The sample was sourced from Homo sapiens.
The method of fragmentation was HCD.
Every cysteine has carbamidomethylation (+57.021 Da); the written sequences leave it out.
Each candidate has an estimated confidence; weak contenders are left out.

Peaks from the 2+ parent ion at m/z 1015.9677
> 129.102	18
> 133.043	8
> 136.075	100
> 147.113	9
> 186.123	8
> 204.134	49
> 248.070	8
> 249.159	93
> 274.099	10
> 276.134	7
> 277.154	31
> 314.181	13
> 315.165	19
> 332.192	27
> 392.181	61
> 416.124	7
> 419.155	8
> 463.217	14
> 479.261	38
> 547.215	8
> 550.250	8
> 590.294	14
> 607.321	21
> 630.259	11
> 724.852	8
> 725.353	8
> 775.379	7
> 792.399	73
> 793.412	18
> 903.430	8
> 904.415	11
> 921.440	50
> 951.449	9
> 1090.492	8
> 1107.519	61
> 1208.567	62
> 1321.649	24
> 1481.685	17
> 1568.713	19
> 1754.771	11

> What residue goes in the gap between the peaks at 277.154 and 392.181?
A gap of 115.027 fits aspartate (D), residue mass 115.027.

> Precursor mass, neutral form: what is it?
Using (m/z − 1.00728) × 2, the mass is 2029.921 Da.

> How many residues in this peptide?
The peptide has 17 residues.

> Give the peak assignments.
129.10 y1-H2O, 133.04 imm. C(cam), 136.08 imm. Y, 147.11 y1, 186.12 y2-H2O, 204.13 y2, 248.07 SC internal, 249.16 a2, 276.13 QF internal, 277.15 b2, 314.18 y3-H2O, 315.17 y3-NH3, 332.19 y3, 392.18 b3, 463.22 b4, 479.26 y4, 550.25 b5, 590.29 y5-NH3, 607.32 y5, 775.38 y7-NH3, 792.40 y7, 903.43 y8-H2O, 904.42 y8-NH3, 921.44 y8, 1090.49 y9-NH3, 1107.52 y9, 1208.57 y10, 1321.65 y11, 1481.69 y12, 1568.71 y13, 1754.77 y15

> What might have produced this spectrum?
{"YIDASCLTWEGQQFQGK": "99%"}

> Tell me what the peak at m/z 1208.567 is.
Ion y10 is the peak at m/z 1208.567: the last 10 residues (TWEGQQFQGK), charge 1+.

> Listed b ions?
b2, b3, b4 and b5.

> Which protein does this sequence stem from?
Nuclear transport factor 2 (NUTF2, P61970), residues 33 to 49.

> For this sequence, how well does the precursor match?
The m/z should be 1015.9675 in theory, so the error is +0.2 ppm.